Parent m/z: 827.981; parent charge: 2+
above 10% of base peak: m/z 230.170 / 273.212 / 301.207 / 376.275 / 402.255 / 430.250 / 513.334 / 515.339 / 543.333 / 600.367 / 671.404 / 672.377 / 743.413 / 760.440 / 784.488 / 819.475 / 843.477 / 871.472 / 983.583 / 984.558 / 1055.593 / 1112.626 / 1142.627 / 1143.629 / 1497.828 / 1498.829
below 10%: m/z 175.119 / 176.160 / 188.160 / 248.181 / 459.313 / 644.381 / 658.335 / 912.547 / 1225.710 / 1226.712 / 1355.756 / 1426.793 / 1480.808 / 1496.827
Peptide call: [+229.1629]-AEIEAQIASHK[+229.1629]
Reliability: very high, 99%
PTMs: a TMT 6/10/11-plex tag on the N-terminus and a TMT 6/10/11-plex tag on K11 | Calculated mass: 1653.9456 Da | Intensity explained: 86% | Source protein: Transport and Golgi organization protein 1 (Tango1, Q9VMA7) | Residues: 1193-1203 | Species: Drosophila melanogaster | Observed mass: 1653.947 Da
Matched peaks:
230.170,tag ion
273.212,a1
301.207,b1
376.275,y1
402.255,a2
430.250,b2
513.334,y2
515.339,a3
543.333,b3
600.367,y3
644.381,a4
671.404,y4
672.377,b4
743.413,b5
784.488,y5
819.475,prec-17^2
843.477,a6
871.472,b6
912.547,y6
983.583,y7
984.558,b7
1055.593,b8
1112.626,y8
1142.627,b9
1143.629,b9 iso1
1225.710,y9
1226.712,y9 iso1

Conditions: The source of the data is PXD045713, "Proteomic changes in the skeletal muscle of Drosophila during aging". The sample originates from Drosophila melanogaster. Conditions of this sample: run type: fraction series; strain: w1118; material: thorax (skeletal muscle), male; mixed conditions: age 1 week and 8 weeks; fraction: 13. Enzymatic digestion was performed using trypsin. Setup: Orbitrap Fusion, HCD.